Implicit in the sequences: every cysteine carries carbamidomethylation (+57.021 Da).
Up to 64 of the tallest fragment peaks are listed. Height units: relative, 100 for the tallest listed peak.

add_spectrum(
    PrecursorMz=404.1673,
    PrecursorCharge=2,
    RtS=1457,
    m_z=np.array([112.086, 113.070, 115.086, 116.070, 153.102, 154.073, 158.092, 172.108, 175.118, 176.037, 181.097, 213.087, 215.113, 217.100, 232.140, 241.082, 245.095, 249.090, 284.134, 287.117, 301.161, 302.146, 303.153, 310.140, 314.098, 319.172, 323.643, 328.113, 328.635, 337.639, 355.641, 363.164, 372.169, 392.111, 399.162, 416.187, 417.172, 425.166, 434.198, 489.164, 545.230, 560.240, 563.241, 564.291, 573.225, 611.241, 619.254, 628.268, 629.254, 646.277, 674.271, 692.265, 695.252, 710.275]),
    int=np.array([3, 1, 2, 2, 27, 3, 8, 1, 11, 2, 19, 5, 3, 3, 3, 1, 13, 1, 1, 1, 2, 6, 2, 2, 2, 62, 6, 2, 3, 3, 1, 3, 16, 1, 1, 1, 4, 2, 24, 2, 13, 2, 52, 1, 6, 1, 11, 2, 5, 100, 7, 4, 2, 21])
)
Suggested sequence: PM(+15.99)EDSGR 0.99
PTMs: oxidation on M2; Chemical formula: C30H50N10O14S; Calculated monoisotopic mass: 806.3229 Da; Precursor error: -3.5 ppm; Intensity explained: 79%; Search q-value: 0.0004; From protein: NADH-quinone oxidoreductase subunit C (nuoC, A5FKI8); Species: Flavobacterium johnsoniae; Observed mass: 806.320 Da; Cleavage: one end was not made by the enzyme; Order taken from the database: none
Fragment assignments: R-NH3 immonium (112.086), y1-NH3 (158.092), y1 (175.118), b2-CH4SO (181.097), y2-NH3 (215.113), a2 (217.100), y2 (232.140), b2 (245.095), y3-H2O (301.161), y3-NH3 (302.146), b3-CH4SO (310.140), y3 (319.172), y6-CH4SO++ (323.643), y6++ (355.641), precursor-CH4SO++ (372.169), int M(+15.99)ED (392.111), y4-H2O (416.187), y4-NH3 (417.172), b4-CH4SO (425.166), y4 (434.198), b4 (489.164), y5-H2O (545.230), y5 (563.241), y6-CH4SO (646.277), y6-H2O (692.265), y6 (710.275)

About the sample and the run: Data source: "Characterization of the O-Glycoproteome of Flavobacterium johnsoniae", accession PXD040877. Taxon: Flavobacterium johnsoniae UW101. Enzyme used for proteolysis: trypsin. Mass spectrometer used: Orbitrap Fusion Lumos.